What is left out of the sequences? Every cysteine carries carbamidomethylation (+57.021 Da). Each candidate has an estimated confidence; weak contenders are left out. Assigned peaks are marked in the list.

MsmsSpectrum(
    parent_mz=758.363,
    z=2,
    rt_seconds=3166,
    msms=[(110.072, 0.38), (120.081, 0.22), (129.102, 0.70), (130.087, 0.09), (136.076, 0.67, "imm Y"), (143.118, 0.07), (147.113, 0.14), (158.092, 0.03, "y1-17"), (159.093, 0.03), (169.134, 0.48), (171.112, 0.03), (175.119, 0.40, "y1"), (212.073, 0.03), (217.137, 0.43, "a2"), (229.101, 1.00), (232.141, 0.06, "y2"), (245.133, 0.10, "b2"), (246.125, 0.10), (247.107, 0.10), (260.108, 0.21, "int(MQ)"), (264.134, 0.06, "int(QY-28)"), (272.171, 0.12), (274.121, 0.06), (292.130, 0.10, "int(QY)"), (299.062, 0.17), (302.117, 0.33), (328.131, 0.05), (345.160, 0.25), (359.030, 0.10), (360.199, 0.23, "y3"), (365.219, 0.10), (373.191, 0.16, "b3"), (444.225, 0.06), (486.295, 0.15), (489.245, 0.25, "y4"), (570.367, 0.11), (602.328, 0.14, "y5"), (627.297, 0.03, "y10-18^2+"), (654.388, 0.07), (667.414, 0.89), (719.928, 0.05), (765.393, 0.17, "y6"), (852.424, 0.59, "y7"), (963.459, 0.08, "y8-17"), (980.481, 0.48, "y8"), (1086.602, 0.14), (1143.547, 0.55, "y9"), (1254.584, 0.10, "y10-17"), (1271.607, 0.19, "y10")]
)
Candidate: IMQYQSYIEQGR 0.99
Elemental formula: C66H102N18O21S
Explained intensity: 46%
Bond coverage: 10 of 11
Measured neutral mass: 1514.711 Da

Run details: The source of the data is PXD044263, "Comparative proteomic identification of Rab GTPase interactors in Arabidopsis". The sample was taken from Arabidopsis thaliana. Sample conditions: strain: Col-0; material: roots; treatment: naphthyl acetic acid; dose: 5 µM; time: 3 days after treatment (17 days growth); medium: 0.3x Murashige and Skoog, 1% sucrose, liquid; extract: anti-GFP co-immunoprecipitation of crosslinked microsomes. Digestion enzyme: trypsin. Spectra were acquired on Q Exactive.